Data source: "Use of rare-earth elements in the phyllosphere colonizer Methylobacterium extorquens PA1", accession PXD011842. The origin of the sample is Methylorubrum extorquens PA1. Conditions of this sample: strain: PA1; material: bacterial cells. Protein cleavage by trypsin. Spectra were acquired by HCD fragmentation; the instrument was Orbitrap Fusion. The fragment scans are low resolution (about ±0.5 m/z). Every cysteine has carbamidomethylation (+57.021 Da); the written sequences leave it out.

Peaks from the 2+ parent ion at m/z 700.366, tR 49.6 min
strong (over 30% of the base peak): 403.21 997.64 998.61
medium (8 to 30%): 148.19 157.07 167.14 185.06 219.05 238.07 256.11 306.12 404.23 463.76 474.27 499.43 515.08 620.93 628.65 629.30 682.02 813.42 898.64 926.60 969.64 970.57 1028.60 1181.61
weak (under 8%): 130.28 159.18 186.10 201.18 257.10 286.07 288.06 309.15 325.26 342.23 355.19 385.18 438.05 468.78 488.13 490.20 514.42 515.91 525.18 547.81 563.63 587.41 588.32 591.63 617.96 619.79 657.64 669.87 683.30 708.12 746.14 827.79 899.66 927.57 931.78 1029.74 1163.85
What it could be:
1. VVRPETMLAPSAE (0.99)
Mods: none
Matched intensity: 57%
Cleavages seen: 7 of 12
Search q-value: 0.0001
Protein match: Fumarate hydratase class II (fumC, A0AAX3W8Y6)
Order taken from the database: V1-R3, P4-M7
Labelled peaks: y1 (148.19) | y2 (219.05) | y3 (306.12) | y4 (403.21) | y5 (474.27) | y6 (587.41) | b3 (355.19) | b7 (813.42) | b8 (926.60) | b8^2+ (463.76) | b9 (997.64) | b9^2+ (499.43) | b11 (1181.61) | y2-18 (201.18) | y3-18 (288.06) | y4-18 (385.18) | a9 (969.64) | y4 iso1 (404.23) | b8 iso1 (927.57) | b9 iso1 (998.61)